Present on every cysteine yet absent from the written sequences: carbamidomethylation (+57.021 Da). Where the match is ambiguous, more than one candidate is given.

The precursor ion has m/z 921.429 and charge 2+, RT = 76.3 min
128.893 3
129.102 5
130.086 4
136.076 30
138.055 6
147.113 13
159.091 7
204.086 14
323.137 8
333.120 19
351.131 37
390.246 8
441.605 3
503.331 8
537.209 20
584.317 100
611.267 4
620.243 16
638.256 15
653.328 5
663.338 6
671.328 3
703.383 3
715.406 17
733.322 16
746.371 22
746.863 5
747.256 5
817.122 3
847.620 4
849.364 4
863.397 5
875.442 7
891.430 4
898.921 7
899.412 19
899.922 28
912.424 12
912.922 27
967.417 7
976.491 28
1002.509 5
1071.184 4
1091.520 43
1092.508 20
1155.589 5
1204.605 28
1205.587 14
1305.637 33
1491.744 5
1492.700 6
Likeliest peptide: (+43.01)-GSYWTIDTCPDISRK
Certainty: 99%
Could also be: nothing close
Modified residues: carbamylation on the N-terminus; Theoretical neutral mass: 1840.8414 Da; Intensity explained: 61%; From protein: Forkhead box protein J2 (FOXJ2, Q9P0K8); Taxon: Homo sapiens; Precursor neutral mass: 1840.843 Da; Order not fixed by the main ion series: G1-Y3, P10-D11, S13-R14
Peak assignments: [(147.11, "y1+"), (390.25, "y3+"), (503.33, "y4+"), (715.41, "y6+"), (875.44, "y7+"), (976.49, "y8+"), (1091.52, "y9+"), (1204.61, "y10+"), (1305.64, "y11+"), (653.33, "y11++"), (1491.74, "y12+"), (746.37, "y12++"), (351.13, "b3+"), (537.21, "b4+"), (638.26, "b5+"), (967.42, "b8+"), (129.10, "y1-H2O+"), (130.09, "y1-NH3+"), (333.12, "b3-H2O+"), (620.24, "b5-H2O+"), (733.32, "b6-H2O+"), (323.14, "a3+"), (912.42, "precursor-H2O++"), (912.92, "precursor-NH3++"), (136.08, "imm. Y"), (159.09, "imm. W")]

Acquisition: The sample material stems from Homo sapiens. Sample conditions: strain: U2OS; extract: His10-SUMO-2 conjugate purification (denaturing). The digesting enzyme was trypsin. Peptides were fragmented with HCD.